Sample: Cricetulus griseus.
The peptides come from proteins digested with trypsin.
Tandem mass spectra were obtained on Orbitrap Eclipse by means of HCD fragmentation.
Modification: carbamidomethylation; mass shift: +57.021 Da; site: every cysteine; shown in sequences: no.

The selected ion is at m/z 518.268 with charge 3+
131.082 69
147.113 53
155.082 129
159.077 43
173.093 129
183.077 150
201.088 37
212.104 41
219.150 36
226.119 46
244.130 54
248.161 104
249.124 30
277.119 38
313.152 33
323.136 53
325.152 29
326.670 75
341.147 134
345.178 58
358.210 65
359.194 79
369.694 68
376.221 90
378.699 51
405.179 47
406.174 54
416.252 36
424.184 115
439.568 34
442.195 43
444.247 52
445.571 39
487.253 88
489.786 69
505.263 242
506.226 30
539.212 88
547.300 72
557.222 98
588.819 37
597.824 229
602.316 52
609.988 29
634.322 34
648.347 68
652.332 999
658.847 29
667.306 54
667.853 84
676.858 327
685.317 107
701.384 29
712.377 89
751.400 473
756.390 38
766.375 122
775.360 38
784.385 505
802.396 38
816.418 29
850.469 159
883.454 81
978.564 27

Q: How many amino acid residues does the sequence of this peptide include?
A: Length: 14 residues.

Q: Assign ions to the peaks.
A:
mz,ion
131.082,GT-CO internal
147.113,y1
159.077,GT internal
173.093,a2
183.077,b2-H2O
201.088,b2
244.130,y4-H2O++
248.161,y2
249.124,FE-CO internal
277.119,FE internal
326.670,y5++
341.147,b4-H2O
345.178,TDK internal
358.210,y3-H2O
359.194,y3-NH3
376.221,y3
405.179,FEQ internal
442.195,b5-H2O
444.247,TDKV internal
487.253,y4-H2O
489.786,y8++
505.263,y4
506.226,FEQT internal
547.300,y9++
557.222,b6-H2O
588.819,y10-H2O++
597.824,y10++
634.322,y5-H2O
648.347,y11++
652.332,y5
667.853,y12-H2O++
676.858,y12++
685.317,b7-H2O
712.377,y13++
751.400,y6
784.385,b8-H2O
802.396,b8
850.469,y7
883.454,b9-H2O
978.564,y8

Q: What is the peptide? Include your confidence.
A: EAGTTDKVVFEQTK
Probability: 0.99

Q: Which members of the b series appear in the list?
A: b2 and b8.

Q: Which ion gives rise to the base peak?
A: It is y5 at m/z 652.332: the last 5 residues (FEQTK), charge 1+.

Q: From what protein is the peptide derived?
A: Triosephosphate isomerase (A0A8C2N272), residues 173 to 186; the same sequence is also encoded elsewhere (other genes: 1).